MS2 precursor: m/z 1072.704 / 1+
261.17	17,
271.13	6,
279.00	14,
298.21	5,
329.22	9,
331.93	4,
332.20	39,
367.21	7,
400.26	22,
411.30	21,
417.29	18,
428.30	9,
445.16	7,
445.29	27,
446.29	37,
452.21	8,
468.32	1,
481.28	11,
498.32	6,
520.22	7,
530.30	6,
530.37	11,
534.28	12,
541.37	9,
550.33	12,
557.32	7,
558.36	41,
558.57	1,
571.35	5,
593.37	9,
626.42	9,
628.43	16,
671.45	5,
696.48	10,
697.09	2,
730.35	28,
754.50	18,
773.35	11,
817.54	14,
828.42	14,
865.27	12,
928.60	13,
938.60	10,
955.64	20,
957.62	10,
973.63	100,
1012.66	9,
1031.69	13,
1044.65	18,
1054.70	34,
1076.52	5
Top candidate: FLAILLQRV [near certain]
PTMs: none | Chemical formula: C52H89N13O11 | Explained intensity: 35% | Source protein: Cytochrome P450 1A1 (CYP1A1, P04798) | Residues: 470-478 | Species: Homo sapiens | Neutral mass: 1071.697 Da
Peak identities: 628.43 [y5], 261.17 [b2], 332.20 [b3], 445.29 [b4], 558.36 [b5], 671.45 [b6], 955.64 [b8], 498.32 [y4-NH3], 938.60 [b8-NH3], 417.29 [a4], 530.37 [a5], 1054.70 [parent-H2O], 411.30 [int. LAIL], 468.32 [int. ILLQ]

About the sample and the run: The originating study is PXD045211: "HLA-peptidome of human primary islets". Organism: Homo sapiens. Undigested sample; no protease applied. Spectra from timsTOF SCP.